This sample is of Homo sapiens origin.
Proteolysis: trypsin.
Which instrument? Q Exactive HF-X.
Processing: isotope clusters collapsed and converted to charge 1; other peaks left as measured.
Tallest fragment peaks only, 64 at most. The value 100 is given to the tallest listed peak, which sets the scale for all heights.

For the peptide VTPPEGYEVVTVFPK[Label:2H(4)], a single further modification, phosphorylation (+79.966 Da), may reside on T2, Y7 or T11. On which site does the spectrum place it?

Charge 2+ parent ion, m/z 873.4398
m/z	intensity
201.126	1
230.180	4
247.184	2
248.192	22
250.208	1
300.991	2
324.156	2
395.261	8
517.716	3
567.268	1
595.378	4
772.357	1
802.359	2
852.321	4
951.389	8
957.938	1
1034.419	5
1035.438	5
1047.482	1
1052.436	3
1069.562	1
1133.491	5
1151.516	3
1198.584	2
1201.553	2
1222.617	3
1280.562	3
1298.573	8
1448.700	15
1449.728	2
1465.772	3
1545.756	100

The ions y5 at 595.378, b9 at 1052.436 and b10 at 1151.516 fit Y7 and not T11. Y7, not T2, is consistent with y10 at 1222.617, y12 at 1448.700 and y13 at 1545.756. Y7 bears the modification, and the peptide is VTPPEGY[Phospho]EVVTVFPK[Label:2H(4)].

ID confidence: 99%
Peak identities:
- b2, 201.126
- y2-H2O, 230.180
- y2, 248.192
- int(PPE), 324.156
- y3, 395.261
- y5, 595.378
- b9-H2O, 1034.419
- b9, 1052.436
- b10-H2O, 1133.491
- b10, 1151.516
- y10, 1222.617
- y12, 1448.700
- y13, 1545.756